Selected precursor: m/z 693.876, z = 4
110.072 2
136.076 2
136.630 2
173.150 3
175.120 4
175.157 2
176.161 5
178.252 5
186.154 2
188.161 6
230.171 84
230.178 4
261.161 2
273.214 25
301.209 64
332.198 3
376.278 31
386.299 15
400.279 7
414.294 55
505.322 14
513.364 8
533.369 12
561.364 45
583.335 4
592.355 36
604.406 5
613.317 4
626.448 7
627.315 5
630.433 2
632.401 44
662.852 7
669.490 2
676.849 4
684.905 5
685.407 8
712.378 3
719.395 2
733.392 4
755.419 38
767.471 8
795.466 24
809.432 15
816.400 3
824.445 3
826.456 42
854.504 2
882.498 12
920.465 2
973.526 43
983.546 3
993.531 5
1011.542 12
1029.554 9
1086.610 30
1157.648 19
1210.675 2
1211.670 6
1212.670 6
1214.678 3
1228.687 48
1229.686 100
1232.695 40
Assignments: y1 +R 175.120 | y5 583.335 | y6 +E 712.378 | y7 +P 809.432 | b1 +(tmt)-A 301.209 | b2 +V 400.279 | b3 +I 513.364 | b4 +I 626.448 | b9²⁺ 627.315 | b10²⁺ +V 676.849 | b11²⁺ +I 733.392 | y8-NH3 920.465 | b13-H2O²⁺ 824.445 | b16-H2O²⁺ 973.526 | a1 273.214 | imm. H 110.072 | tag ion 230.171
Top candidate: (tmt)-AVIIC(triox)DSHHVILSAVQPETVAHR
Match confidence: fairly high
PTMs: a TMT 6/10/11-plex tag on the N-terminus and trioxidation on C5 | Intensity explained: 28% | Neutral mass: 2771.475 Da

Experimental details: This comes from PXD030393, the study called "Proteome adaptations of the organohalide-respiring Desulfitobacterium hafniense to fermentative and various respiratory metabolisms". The sample under study is from Desulfitobacterium hafniense DCB-2. Proteins were proteolysed with trypsin. Mass spectrometer Orbitrap Fusion Lumos, fragmentation HCD.